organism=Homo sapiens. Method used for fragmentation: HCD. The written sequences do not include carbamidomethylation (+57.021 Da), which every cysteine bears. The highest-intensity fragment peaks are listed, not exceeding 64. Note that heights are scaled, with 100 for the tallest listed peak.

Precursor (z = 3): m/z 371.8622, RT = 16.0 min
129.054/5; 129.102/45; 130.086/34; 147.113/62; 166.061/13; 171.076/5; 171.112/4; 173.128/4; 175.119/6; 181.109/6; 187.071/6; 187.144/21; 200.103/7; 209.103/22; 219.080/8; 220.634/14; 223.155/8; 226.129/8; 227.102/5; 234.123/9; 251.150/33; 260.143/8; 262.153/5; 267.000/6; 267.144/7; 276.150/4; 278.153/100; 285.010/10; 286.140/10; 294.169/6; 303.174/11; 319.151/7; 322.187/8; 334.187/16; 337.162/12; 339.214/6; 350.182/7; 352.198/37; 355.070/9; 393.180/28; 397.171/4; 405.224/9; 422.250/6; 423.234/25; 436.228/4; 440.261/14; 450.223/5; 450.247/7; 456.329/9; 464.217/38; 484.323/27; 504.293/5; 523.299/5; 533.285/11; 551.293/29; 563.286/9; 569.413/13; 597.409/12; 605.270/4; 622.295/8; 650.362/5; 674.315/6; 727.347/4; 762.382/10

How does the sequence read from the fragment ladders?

The precursor, m/z 371.8622 with charge state 3+, has neutral mass 1112.565 Da.

y ladder from the C-terminus, baseline water + proton = 19.018:
y1 147.113: +128.095 = K
y2 278.153: +131.040 = M
y3 393.180: +115.027 = D
y4 464.217: +71.037 = A
y5 563.286: +99.069 = V
y7 762.382: +199.096 = a gap that could be A + Q
From the last y ion to the intact peptide (MH+): 351.19 = a gap, left open

The b ions, taken from the N-terminus, build up from a proton (1.007):
b? 352.198: +351.191 = a gap, left open
b? 423.234: +71.036 = A
b? 551.293: +128.059 = Q
b? 650.362: +99.069 = V

The steps fix (351.191 Da)AQVADMK, where a mass stands for residues that they leave open.

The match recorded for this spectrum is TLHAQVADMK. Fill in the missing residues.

TLH weighs 351.191, for the gap of 351.191.
Peptide mass: 1112.565 Da (calculated).

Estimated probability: 99%
Assigned peaks: 129.102 (y1-H2O); 130.086 (y1-NH3); 147.113 (y1); 171.112 (int VA); 181.109 (int HA-CO); 187.071 (int AD); 187.144 (a2); 200.103 (int AQ); 209.103 (int HA); 223.155 (int LH-CO); 251.150 (int LH); 260.143 (y2-H2O); 267.144 (b5-H2O^2); 276.150 (b5^2); 278.153 (y2); 286.140 (int VAD); 322.187 (int LHA); 334.187 (b3-H2O); 337.162 (int HAQ); 352.198 (b3); 393.180 (y3); 405.224 (b4-H2O); 423.234 (b4); 436.228 (int HAQV); 450.223 (y8^2); 450.247 (int LHAQ); 464.217 (y4); 523.299 (a5); 533.285 (b5-H2O); 551.293 (b5); 563.286 (y5); 650.362 (b6); 674.315 (y6-NH3); 762.382 (y7)